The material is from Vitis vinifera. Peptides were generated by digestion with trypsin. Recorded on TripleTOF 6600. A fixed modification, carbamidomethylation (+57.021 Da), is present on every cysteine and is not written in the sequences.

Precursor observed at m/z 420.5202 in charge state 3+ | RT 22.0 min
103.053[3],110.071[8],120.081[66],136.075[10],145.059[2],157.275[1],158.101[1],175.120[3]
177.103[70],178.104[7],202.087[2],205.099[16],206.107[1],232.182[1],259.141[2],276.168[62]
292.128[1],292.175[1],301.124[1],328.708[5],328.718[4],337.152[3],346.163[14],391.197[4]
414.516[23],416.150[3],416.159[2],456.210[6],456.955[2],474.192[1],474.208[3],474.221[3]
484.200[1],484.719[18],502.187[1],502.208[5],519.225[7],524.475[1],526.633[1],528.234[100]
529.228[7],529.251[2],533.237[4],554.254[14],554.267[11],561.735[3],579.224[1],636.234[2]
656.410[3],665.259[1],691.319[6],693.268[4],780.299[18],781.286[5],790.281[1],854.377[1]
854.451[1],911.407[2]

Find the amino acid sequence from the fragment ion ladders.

The precursor ion (m/z 420.5202, charge 3+) has a neutral mass of 1258.539 Da.

y ladder, starting at 19.018 for water plus a proton, read from the C-terminus:
y1 175.120: +156.102 = R
y2 276.168: +101.048 = T
y3 391.197: +115.029 = D
y4 554.254: +163.057 = Y
y5 691.319: +137.065 = H
y6 854.377: +163.058 = Y
y7 911.407: +57.030 = G
Delta mass, final y ion to intact peptide (MH+): 348.14 = a gap (residues unknown)

b fragments, read from the N-terminus, starting with one proton (1.007):
b2 205.099: +204.092 = a gap that fits F + G (order open)
b3 292.128: +87.029 = S

b 292.128 plus y 911.407 differs from the neutral mass plus two protons by 57.02 = G

These singly charged ions give only part of the sequence: <204.092>SGGYHYDTR.

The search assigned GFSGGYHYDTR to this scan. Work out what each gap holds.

The gap of 204.092 is GF, calculated 204.090.
Its calculated mass is 1258.537 Da, and the precursor gives 1258.539.

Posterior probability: 0.99
Ions assigned:
y9²⁺	528.234
a2	177.103
immonium F	120.081
y2	276.168
precursor-H2O³⁺	414.516
y8²⁺	484.719
b2	205.099
y5²⁺	346.163
y4	554.254
immonium Y	136.075
immonium H	110.071
y9-H2O²⁺	519.225
a2 M+1	178.104
y5	691.319
y7²⁺	456.210
y3	391.197
y1	175.120
y5-H2O²⁺	337.152
y7	911.407
HYD internal	416.159
y2-NH3	259.141
SG internal	145.059
SGG internal	202.087
y6	854.377
YHYD internal	579.224
b3	292.128